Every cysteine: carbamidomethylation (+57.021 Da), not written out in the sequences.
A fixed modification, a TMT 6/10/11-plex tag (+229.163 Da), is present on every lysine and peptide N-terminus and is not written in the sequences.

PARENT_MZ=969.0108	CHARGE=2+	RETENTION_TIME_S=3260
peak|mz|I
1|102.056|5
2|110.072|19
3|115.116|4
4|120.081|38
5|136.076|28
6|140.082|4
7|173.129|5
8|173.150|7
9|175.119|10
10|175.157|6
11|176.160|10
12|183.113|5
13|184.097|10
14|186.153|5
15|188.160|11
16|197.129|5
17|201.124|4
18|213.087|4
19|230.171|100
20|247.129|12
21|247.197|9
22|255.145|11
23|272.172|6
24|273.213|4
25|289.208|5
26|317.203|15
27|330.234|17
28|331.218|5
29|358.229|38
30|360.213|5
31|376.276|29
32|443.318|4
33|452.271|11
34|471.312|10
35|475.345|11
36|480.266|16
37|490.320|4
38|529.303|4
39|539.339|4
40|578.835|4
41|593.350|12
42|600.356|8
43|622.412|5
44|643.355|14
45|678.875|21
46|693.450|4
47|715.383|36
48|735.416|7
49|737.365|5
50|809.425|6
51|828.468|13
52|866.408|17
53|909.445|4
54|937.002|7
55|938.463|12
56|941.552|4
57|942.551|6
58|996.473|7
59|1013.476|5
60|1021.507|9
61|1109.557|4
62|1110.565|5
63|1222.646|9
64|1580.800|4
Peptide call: QLEDIISTYGSAASPR (0.99)
Formula: C81[13C]4H138N21[15N]O29
Calculated monoisotopic mass: 1936.0105 Da
Mass error: -1.8 ppm
Intensity explained: 44%
Backbone bonds with an ion: 9 of 15
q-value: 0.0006
Residues the ladder does not order: T8-S14
Fragment assignments:
mz,ion
102.056,E immonium
136.076,Y immonium
175.119,y1
230.171,whole tag
255.145,y2-NH3
272.172,y2
330.234,a1
358.229,b1
443.318,a2
471.312,b2
600.356,b3
715.383,b4
828.468,b5
909.445,y9
941.552,b6
996.473,y10
1109.557,y11
1110.565,y11 13C
1222.646,y12

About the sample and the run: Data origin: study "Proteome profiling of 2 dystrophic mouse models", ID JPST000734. The sample derives from Mus musculus. Recorded for this sample: strain: C57BL/6 background; material: tibialis anterior muscle; health: mixed: healthy and Duchenne muscular dystrophy models; time: 16 weeks of age; multiplexed genotypes: wild type, mdx, mdx52 (3 mice each); fraction: IEF fraction 38. Protease for the digest: trypsin. Instrument used: Q Exactive. Fragmentation used: HCD.